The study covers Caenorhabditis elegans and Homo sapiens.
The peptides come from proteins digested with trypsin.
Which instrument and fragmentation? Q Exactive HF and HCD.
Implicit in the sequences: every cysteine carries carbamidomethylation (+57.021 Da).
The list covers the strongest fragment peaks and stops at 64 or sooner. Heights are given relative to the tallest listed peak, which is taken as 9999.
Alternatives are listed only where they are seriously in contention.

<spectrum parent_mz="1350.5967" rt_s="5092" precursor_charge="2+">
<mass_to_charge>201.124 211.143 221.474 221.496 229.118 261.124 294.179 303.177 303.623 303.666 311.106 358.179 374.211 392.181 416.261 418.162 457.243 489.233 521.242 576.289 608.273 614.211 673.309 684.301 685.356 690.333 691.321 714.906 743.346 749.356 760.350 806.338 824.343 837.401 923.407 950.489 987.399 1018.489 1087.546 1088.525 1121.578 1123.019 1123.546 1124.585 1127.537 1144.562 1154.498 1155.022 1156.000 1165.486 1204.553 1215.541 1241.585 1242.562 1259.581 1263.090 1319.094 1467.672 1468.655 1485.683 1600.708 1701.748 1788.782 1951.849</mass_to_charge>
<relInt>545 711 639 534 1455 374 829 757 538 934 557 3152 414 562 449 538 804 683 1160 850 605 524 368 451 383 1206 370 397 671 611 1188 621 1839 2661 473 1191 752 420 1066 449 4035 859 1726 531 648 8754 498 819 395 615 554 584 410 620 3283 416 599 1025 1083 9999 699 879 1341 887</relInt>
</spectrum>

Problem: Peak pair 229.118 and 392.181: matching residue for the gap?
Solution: Observed difference: 163.063. Matching residue: tyrosine (Y). Residue mass: 163.063.

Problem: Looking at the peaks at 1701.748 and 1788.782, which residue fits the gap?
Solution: The spacing comes out at 87.034. That corresponds to serine (S), residue mass 87.032.

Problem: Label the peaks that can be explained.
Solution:
ion	m/z
y2 +QR	303.177
y3 +I	416.261
y4 +C	576.289
y5 +N	690.333
y6 +F	837.401
y7 +I	950.489
y8 +H	1087.546
y9 +G	1144.562
y10 +N[Deamidated]	1259.581
y12 +PE	1485.683
y12(2+)	743.346
y13 +D	1600.708
y14 +T	1701.748
y15 +S	1788.782
y16 +Y	1951.849
y19(2+) +PIM[Oxidation]	1155.022
b2 +VE	229.118
b3 +Y	392.181
b4 +P	489.233
b6 +IM[Oxidation]	749.356
b10	1215.541
y5-NH3	673.309
y9-NH3	1127.537
y10-NH3	1242.562
y12-H2O	1467.672
y12-NH3	1468.655
y19-CH4SO(2+)	1123.019
b6-CH4SO	685.356
b16-H2O(2+)	923.407
a2	201.124
internal PI	211.143
internal YP	261.124
internal M[Oxidation]Y	311.106
internal PIM[Oxidation]	358.179
internal YPIM[Oxidation]	521.242
internal PIM[Oxidation]YS	608.273

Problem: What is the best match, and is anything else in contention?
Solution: {"VEYPIM[Oxidation]YSTDPEN[Deamidated]GHIFNCIQR": "99%"}

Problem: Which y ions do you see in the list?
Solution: y2, y3, y4, y5, y6, y7, y8, y9, y10, y12, y13, y14, y15, y16 and y19.